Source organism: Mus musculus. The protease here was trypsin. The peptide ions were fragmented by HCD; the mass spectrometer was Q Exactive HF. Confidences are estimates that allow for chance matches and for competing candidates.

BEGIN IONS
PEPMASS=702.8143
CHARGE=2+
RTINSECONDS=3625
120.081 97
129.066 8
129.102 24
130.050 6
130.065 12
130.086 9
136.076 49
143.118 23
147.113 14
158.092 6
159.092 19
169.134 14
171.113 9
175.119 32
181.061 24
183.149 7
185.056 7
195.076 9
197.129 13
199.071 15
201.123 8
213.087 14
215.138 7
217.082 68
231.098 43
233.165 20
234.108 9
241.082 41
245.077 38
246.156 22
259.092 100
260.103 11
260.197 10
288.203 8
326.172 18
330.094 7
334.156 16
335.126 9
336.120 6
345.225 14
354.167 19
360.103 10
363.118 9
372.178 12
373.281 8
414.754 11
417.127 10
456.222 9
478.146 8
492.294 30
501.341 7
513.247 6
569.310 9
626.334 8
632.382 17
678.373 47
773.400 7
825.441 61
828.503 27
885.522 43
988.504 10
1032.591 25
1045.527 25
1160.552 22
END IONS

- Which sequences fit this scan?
  DEDGYFWFVAR
Confidence: 0.99
Runners-up: none

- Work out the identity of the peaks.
  120.081: imm. F, 217.082: a2, 825.441: y6, 136.076: imm. Y, 678.373: y5, 245.077: b2, 175.119: y1, 492.294: y4, 1045.527: y8, 143.118: internal VA-CO, 1160.552: y9, 246.156: y2, 159.092: imm. W, 334.156: internal FW, 345.225: y3, 988.504: y7, 360.103: b3, 417.127: b4, 171.113: internal VA, 336.120: internal DGY, 158.092: y1-NH3